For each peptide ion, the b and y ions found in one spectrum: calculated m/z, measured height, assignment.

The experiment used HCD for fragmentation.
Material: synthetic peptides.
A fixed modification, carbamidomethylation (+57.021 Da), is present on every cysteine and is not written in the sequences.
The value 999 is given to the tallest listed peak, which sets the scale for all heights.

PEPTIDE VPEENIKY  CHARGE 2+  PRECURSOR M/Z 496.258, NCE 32
182.081/180 (y1)
197.128/70 (b2)
310.176/160 (y2)
326.171/30 (b3)
423.260/30 (y3)
446.724/999 (y7++)
537.303/50 (y4)
569.257/90 (b5)
666.346/110 (y5)
682.341/50 (b6)
795.388/210 (y6)
892.441/450 (y7)

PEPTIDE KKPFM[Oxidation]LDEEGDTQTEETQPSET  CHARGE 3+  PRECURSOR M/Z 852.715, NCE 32
120.066/330 (y1)
129.102/200 (b2++)
249.108/150 (y2)
257.197/170 (b2)
336.140/100 (y3)
433.193/999 (y4)
438.736/20 (b7++)
501.318/30 (b4)
561.251/20 (y5)
567.779/20 (b9++)
648.354/20 (b5)
653.803/60 (b11++)
704.327/60 (b12++)
761.438/20 (b6)
768.356/90 (b13++)
818.880/70 (b14++)
876.465/40 (b7)
883.401/100 (b15++)
947.922/70 (b16++)
998.446/70 (b17++)
1005.507/20 (b8)
1062.475/60 (b18++)
1134.550/20 (b9)
1306.598/20 (b11)

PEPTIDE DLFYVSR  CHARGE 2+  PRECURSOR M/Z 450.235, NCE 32
175.119/240 (y1)
229.118/390 (b2)
262.151/150 (y2)
336.179/20 (y5++)
361.219/460 (y3)
376.187/40 (b3)
524.283/899 (y4)
671.351/999 (y5)

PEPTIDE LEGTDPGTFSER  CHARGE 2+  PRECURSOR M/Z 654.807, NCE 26
175.119/40 (y1)
243.134/430 (b2)
300.155/90 (b3)
391.194/60 (y3)
397.196/100 (y7++)
401.203/70 (b4)
454.709/70 (y8++)
516.230/300 (b5)
533.744/30 (y10++)
538.262/110 (y4)
598.265/60 (y11++)
639.310/30 (y5)
696.331/60 (y6)
793.384/999 (y7)
908.411/240 (y8)
1009.458/50 (y9)
1066.480/569 (y10)
1195.523/60 (y11)

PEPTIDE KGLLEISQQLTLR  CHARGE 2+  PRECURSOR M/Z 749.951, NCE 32
175.119/421 (y1)
186.124/105 (b2)
288.203/131 (y2)
299.208/237 (b3)
389.251/105 (y3)
412.292/315 (b4)
502.335/79 (y4)
541.334/263 (b5)
630.393/131 (y5)
654.419/184 (b6)
741.451/394 (b7)
758.452/158 (y6)
845.484/999 (y7)
958.568/710 (y8)
997.568/79 (b9)
1087.611/841 (y9)
1200.695/473 (y10)
1313.779/105 (y11)
1370.800/526 (y12)

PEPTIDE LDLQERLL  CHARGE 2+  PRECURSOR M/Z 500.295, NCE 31
229.118/370 (b2)
342.202/80 (b3)
386.240/60 (y6++)
401.287/180 (y3)
530.330/589 (y4)
658.388/859 (y5)
755.405/130 (b6)
771.472/999 (y6)
886.499/749 (y7)

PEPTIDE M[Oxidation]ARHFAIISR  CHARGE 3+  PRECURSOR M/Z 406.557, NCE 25
175.119/95 (y1)
188.121/21 (y3++)
244.663/63 (y4++)
256.624/231 (b4++)
262.151/210 (y2)
330.158/589 (b5++)
353.716/53 (y6++)
365.676/757 (b6++)
375.181/84 (b3)
375.235/852 (y3)
422.218/116 (b7++)
422.245/32 (y7++)
488.319/999 (y4)
500.296/53 (y8++)
512.240/757 (b4)
535.815/116 (y9++)
559.356/673 (y5)
659.308/32 (b5)
706.425/105 (y6)
730.345/105 (b6)
843.429/21 (b7)